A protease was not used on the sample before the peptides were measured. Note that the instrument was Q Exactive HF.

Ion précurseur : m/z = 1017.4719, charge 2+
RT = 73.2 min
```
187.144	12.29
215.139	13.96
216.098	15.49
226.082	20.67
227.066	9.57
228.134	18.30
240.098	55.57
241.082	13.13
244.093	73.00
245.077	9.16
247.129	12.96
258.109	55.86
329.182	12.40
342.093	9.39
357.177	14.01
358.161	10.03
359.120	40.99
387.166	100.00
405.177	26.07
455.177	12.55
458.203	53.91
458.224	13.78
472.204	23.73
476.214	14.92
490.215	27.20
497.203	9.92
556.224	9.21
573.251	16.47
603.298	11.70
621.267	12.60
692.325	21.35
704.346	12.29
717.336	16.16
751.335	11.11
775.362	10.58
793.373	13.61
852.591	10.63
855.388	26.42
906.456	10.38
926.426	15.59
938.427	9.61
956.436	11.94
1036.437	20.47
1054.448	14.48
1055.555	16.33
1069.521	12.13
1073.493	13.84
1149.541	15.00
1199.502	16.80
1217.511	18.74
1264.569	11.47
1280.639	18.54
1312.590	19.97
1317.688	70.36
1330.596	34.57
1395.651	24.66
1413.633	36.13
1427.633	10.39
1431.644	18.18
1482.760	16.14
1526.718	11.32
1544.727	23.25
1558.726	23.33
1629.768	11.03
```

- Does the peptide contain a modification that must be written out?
  None.

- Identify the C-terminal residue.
  Leucine or isoleucine (L/I).

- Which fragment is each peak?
  387.166,b3-H2O
244.093,int(NE)
258.109,b2
240.098,b2-H2O
458.203,b4-H2O
359.120,int(NED)
1413.633,b12-H2O
1330.596,b11
490.215,y4
405.177,b3
1395.651,y12
472.204,y4-H2O
1558.726,y13
1544.727,b13
226.082,int(NE-H2O)
1036.437,b9-H2O
1312.590,b11-H2O
1217.511,b10
1280.639,y11
228.134,int(LN)
1431.644,b12
1199.502,b10-H2O
216.098,int(NE-CO)
476.214,b4
1054.448,b9
357.177,int(LNE)
215.139,int(LT)
458.224,int(TLNE)
241.082,b2-NH3
247.129,y2
621.267,b5-H2O
329.182,int(TLN)
704.346,y6
187.144,int(LT-CO)
603.298,y5
1526.718,b13-H2O
1629.768,y14
358.161,y3-H2O
497.203,int(FAYD)
227.066,int(ED-H2O)
245.077,int(ED)

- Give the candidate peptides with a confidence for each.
  EQFAYDGKDYLTLNEDL
ID confidence: 0.99

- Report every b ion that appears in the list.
  b2, b3, b4, b9, b10, b11, b12 and b13.